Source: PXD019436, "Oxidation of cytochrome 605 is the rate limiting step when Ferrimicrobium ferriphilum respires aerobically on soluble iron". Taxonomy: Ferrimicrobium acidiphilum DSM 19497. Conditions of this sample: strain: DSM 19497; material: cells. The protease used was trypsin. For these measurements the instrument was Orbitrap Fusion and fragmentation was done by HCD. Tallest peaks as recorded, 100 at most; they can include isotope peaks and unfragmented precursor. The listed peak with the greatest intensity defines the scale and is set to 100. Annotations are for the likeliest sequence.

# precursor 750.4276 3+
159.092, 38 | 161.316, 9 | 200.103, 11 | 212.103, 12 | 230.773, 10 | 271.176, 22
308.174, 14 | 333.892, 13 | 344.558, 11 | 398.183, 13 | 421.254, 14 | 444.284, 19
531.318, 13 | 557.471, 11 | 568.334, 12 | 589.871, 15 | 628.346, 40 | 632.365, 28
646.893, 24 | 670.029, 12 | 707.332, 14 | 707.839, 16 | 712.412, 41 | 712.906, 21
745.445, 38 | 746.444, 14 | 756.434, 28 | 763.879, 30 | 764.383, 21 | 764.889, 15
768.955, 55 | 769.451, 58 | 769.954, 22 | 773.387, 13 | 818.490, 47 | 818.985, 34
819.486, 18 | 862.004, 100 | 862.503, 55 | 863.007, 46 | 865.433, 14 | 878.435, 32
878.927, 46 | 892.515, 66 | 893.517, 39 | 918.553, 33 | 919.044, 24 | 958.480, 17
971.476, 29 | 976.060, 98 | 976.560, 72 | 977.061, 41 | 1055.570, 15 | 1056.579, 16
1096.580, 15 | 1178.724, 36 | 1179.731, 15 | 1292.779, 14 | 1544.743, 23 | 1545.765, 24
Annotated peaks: 628.346: y6; 756.434: y7 +K; 1178.724: y11; 589.871: y11++; 1292.779: y12 +N; 646.893: y12++; 712.412: y13++ +M; 768.955: y14++ +L; 818.490: y15++ +V; 862.004: y16++ +S; 918.553: y17++ +L; 976.060: y18++ +D; 200.103: b3 +AAG; 212.103: int(NP); 769.451: y14++ 13C; 769.954: y14++ 13C2; 818.985: y15++ 13C; 819.486: y15++ 13C2; 862.503: y16++ 13C; 863.007: y16++ 13C2; 976.560: y18++ 13C; 977.061: y18++ 13C2; 1179.731: y11 13C
Possible peptides:
1. AAGVDLSVLMNPVLIKPTAPSR, 0.99
Elemental formula: C100H173N27O29S; Source protein: Cobyric acid synthase (cobQ2, A0A0D8FTU4); Measured neutral mass: 2248.261 Da; Stretches of unproven order: A1-G3, P12-I15, P17-R22